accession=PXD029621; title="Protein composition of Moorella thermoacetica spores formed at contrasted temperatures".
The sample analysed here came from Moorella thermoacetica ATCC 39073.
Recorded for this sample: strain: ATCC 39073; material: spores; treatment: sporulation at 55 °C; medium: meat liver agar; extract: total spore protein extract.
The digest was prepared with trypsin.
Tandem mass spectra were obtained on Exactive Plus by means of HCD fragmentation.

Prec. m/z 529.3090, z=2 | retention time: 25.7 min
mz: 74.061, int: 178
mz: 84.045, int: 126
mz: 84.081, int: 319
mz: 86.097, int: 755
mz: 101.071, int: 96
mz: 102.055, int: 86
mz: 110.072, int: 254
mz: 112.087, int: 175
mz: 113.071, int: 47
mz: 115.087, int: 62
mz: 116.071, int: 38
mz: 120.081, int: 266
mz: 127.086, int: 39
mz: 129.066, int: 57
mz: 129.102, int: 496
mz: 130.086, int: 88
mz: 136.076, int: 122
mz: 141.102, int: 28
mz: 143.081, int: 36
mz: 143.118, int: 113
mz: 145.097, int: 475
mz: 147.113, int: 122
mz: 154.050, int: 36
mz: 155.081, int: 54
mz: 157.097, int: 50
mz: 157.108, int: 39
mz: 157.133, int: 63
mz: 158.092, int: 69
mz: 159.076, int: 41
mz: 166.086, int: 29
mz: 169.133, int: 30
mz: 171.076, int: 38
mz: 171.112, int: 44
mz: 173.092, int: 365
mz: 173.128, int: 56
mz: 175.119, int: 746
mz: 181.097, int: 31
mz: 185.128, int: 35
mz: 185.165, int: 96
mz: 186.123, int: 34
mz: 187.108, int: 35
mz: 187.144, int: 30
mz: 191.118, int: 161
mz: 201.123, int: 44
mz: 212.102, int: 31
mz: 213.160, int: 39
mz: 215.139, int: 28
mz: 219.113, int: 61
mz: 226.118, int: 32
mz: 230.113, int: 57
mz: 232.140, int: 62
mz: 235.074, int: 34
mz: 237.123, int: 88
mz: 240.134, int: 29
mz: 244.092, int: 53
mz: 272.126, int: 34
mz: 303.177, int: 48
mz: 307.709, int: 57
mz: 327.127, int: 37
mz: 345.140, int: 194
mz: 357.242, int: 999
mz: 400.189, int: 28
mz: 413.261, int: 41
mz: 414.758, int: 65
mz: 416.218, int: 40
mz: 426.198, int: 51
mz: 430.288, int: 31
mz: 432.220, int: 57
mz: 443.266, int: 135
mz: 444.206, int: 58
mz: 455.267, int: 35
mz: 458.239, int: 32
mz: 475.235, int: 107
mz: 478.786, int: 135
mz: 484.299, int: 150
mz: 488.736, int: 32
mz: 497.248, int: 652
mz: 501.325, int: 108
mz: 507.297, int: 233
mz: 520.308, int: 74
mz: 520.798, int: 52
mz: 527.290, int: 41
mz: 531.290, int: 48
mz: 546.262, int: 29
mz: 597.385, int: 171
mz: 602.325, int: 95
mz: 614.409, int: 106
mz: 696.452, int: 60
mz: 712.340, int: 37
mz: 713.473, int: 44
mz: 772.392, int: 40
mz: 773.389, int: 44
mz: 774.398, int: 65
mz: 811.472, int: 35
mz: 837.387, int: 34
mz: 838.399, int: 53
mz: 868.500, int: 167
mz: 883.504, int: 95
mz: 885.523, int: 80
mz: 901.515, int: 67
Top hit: TAGDVLAVRR
Confidence in the match: 99%
PTMs: none | Elemental formula: C44H80N16O14 | Calculated mass: 1056.6040 Da | Explained intensity: 57% | Bond coverage: 8 of 9
Fragment assignments: {"y1+ +R": 175.119, "y3+ +VR": 430.288, "y4+ +A": 501.325, "y5+ +L": 614.409, "y5++": 307.709, "y6+ +V": 713.473, "y6++": 357.242, "y7++ +D": 414.758, "y8+ +G": 885.523, "y8++": 443.266, "y9++ +A": 478.786, "b2+ +TA": 173.092, "b3+ +G": 230.113, "b4+ +D": 345.140, "b5+ +V": 444.206, "b9+": 883.504, "y1-H2O+": 157.108, "y1-NH3+": 158.092, "y3-NH3+": 413.261, "y4-NH3+": 484.299, "y5-NH3+": 597.385, "y6-NH3+": 696.452, "y7-NH3+": 811.472, "y8-NH3+": 868.500, "b2-H2O+": 155.081, "b3-H2O+": 212.102, "b4-H2O+": 327.127, "b5-H2O+": 426.198, "a1+": 74.061, "a2+": 145.097, "p-H2O++": 520.308, "p-NH3++": 520.798, "internal AG-CO": 101.071, "internal AG": 129.066, "internal AV-CO": 143.118, "internal LA-CO": 157.133, "internal AV": 171.112, "internal LA": 185.128, "internal VL-CO": 185.165, "internal VL": 213.160, "internal AGD": 244.092, "internal GDV": 272.126, "imm. L/I": 86.097, "imm. R-NH3": 112.087}
Probable co-eluting peptide: AFSM(ox)AVEAGR [z=2] - b2+ 219.113, y2+ 232.140, y3+ 303.177, y4+ 432.220, y5+ 531.290, y6+ 602.325